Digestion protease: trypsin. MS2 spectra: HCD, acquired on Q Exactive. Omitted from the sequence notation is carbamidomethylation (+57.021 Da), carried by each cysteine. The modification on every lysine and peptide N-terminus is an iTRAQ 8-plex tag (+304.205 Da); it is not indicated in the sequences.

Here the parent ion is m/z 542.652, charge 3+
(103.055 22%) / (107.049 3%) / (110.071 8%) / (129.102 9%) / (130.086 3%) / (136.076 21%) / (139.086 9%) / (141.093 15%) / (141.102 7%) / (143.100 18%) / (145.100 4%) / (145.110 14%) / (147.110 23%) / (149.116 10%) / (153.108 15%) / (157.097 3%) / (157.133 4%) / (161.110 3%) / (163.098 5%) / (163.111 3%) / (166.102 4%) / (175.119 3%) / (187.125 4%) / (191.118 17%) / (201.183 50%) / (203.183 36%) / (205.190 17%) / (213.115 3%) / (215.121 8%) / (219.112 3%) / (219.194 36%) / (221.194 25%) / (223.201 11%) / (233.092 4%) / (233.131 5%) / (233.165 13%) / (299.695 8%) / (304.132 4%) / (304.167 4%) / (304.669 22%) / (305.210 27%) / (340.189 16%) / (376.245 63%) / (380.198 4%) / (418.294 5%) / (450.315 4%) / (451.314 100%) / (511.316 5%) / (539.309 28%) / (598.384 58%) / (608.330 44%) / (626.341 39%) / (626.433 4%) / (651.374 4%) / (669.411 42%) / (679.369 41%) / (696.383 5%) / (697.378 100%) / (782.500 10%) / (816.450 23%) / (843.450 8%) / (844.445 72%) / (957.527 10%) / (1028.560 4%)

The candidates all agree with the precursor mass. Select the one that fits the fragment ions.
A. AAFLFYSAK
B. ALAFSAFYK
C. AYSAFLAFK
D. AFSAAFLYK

Result: C, AYSAFLAFK.

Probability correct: 99%
Annotation: 136.076 Y immonium | 191.118 int(AF-CO) | 219.112 int(AF) | 299.695 y2++ | 305.210 intact tag | 376.245 b1 | 451.314 y1 | 511.316 a2 | 539.309 b2 | 598.384 y2 | 608.330 b3-H2O | 626.341 b3 | 669.411 y3 | 679.369 b4-H2O | 697.378 b4 | 782.500 y4 | 816.450 a5 | 844.445 b5 | 957.527 b6 | 1028.560 b7